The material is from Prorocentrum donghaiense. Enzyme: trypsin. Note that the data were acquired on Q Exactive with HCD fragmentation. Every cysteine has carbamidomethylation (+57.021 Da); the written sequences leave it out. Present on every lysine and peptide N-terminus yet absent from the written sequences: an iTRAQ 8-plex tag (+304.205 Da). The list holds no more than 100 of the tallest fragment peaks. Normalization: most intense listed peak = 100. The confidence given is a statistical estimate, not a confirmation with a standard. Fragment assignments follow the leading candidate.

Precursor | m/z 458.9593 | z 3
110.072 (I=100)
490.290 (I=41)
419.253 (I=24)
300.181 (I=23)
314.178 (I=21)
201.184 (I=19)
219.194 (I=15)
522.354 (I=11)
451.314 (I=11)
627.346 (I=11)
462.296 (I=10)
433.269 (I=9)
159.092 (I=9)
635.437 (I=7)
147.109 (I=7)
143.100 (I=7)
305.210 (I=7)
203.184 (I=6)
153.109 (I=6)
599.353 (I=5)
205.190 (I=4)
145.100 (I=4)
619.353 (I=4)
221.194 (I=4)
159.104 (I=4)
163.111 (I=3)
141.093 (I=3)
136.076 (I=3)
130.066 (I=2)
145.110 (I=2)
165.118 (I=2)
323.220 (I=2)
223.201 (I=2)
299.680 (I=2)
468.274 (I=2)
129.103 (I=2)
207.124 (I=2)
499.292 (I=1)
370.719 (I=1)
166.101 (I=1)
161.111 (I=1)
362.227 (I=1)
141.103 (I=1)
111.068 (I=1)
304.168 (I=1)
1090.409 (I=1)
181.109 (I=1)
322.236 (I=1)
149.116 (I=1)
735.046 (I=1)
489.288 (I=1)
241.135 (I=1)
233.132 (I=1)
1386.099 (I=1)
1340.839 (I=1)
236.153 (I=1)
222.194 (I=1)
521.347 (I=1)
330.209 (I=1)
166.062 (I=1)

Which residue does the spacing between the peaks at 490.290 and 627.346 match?
The gap is 137.056, which matches histidine (H), residue mass 137.059.

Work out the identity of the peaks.
110.072 imm. H
490.290 b2
419.253 b1
314.178 b3 2+
522.354 y2
451.314 y1
627.346 b3
462.296 a2
635.437 y3
305.210 intact tag
599.353 a3
370.719 b4 2+

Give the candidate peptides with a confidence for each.
NAHILAK
Match confidence: 95%
Close rivals: nothing close

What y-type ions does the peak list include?
y1, y2 and y3.

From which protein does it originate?
EF-hand domain-containing protein (PCOR1329_LOCUS23331, A0ABN9RT16, Prorocentrum cordatum), residues 1329 to 1335.